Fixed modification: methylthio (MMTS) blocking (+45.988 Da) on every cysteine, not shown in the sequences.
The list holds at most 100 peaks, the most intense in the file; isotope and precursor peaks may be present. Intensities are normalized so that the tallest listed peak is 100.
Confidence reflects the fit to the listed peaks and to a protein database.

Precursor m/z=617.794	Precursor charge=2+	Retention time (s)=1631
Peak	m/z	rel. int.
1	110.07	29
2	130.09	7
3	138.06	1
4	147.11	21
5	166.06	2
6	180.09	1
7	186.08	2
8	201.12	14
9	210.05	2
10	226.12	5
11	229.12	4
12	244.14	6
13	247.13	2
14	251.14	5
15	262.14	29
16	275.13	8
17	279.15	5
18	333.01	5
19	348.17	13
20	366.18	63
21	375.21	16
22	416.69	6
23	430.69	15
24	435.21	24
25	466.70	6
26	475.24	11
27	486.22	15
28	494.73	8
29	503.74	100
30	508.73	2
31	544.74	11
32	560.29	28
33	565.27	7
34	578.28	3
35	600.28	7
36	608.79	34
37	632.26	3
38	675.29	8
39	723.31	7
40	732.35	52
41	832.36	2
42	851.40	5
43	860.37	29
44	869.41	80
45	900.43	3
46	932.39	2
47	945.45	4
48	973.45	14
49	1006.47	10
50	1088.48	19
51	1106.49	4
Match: DIHHGDGQLDK - near certain
Chemical formula: C51H79N17O19
Calculated monoisotopic mass: 1233.5738 Da
Explained intensity: 79%
Bonds covered: 7 of 10
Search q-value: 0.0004
Organism: Heligmosomoides polygyrus
Observed mass: 1233.573 Da
Order taken from the database: D1-I2, G5-D6, G7-Q8
Ion assignments: y1 (147.11) | y2 (262.14) | y7 (732.35) | y8 (869.41) | y8 2+ (435.21) | y9 (1006.47) | y9 2+ (503.74) | b2 (229.12) | b3 (366.18) | b6 (675.29) | b8 (860.37) | b8 2+ (430.69) | b9 (973.45) | b10 (1088.48) | b10 2+ (544.74) | y1-NH3 (130.09) | y8-H2O (851.40) | b3-H2O (348.17) | a2 (201.12) | a8 (832.36) | a9 (945.45) | prec-H2O 2+ (608.79) | HH-CO internal (247.13) | HH internal (275.13) | imm(H) (110.07)

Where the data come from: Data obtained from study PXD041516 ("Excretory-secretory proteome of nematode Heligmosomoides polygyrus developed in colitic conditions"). Derived from Heligmosomoides polygyrus bakeri. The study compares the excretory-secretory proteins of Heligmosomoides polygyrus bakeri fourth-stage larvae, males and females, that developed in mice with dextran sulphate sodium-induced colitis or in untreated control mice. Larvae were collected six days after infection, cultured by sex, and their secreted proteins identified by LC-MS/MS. The sample: material: excretory-secretory products; time: L4 stage (6 days post infection). Proteins were subjected to digestion with trypsin. For these measurements the instrument was LTQ Orbitrap Elite.